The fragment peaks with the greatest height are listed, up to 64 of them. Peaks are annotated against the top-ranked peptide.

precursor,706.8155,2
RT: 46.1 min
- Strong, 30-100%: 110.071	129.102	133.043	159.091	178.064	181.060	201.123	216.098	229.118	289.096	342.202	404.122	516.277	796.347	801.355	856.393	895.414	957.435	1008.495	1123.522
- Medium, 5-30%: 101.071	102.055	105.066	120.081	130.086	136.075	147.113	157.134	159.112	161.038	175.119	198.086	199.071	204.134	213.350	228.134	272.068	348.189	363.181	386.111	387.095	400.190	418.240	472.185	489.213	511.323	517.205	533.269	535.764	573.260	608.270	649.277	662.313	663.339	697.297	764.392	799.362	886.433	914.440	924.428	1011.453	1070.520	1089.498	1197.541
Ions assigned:
147.113: y1 +K
204.134: y2 +G
348.189: y4 +SG
516.277: y6 +PA
663.339: y7 +F
764.392: y8 +T
924.428: y9 +C(cam)
1011.453: y10 +S
1197.541: y11 +W
216.098: b2 +SQ
489.213: b4 +WS
129.102: y1-H2O
130.086: y1-NH3
198.086: b2-H2O
199.071: b2-NH3
472.185: b4-NH3
101.071: Imm-Q
120.081: Imm-F
133.043: Imm-C(cam)
159.091: Imm-W
Likeliest peptide: SQWSC(cam)TFPASGGK, 99%
PTMs: carbamidomethylation on C5
Error: -1.8 ppm
Bond coverage: 9 of 12
Protein: F-actin-capping protein subunit alpha (DPMN_121042, A0A9D4GM09)
Location: 172-184
Measured neutral mass: 1411.616 Da
Order taken from the database: S1-Q2, P8-A9, S10-G11

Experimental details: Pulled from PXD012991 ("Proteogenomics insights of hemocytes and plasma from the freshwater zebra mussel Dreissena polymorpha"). The sample derives from Dreissena polymorpha. The protease here was trypsin. The instrument in this experiment was Q Exactive.